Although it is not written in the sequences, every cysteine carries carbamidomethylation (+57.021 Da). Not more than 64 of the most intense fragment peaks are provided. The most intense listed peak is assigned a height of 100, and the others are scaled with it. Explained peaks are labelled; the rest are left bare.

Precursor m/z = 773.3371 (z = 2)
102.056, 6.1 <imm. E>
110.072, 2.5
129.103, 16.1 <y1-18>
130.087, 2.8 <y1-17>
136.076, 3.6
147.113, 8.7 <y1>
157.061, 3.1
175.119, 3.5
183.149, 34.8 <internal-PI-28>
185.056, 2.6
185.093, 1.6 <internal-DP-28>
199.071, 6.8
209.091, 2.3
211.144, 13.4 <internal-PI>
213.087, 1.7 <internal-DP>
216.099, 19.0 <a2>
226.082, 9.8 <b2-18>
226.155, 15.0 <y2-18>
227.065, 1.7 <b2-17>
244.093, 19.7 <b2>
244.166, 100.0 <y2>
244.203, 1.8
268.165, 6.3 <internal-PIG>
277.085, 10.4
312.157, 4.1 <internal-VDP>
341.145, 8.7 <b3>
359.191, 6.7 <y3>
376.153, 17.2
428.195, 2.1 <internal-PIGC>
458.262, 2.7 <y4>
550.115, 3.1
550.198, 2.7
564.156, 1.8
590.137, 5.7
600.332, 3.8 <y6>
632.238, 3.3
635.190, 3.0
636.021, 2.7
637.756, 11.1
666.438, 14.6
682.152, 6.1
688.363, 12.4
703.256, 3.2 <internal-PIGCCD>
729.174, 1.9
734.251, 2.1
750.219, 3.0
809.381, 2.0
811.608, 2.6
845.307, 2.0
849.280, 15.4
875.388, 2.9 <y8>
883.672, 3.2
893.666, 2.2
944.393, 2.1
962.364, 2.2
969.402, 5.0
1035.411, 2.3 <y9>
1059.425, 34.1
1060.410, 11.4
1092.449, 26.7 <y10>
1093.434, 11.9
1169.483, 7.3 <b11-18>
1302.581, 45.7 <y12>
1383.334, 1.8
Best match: NEPIGCCDAAVDPK
Conf.: 0.99
Chemical formula: C62H100N18O24S2 | Error: -0.2 ppm | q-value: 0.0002 | Neutral mass: 1544.660 Da

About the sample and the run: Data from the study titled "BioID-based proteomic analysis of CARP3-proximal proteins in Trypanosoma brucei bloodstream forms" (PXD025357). Sample organism: Trypanosoma brucei. Sample conditions: material: cells; time: bloodstream form. The peptides come from proteins digested with trypsin. Instrument | Q Exactive. Fragment peaks have been charge-reduced to 1+ wherever their charge could be determined.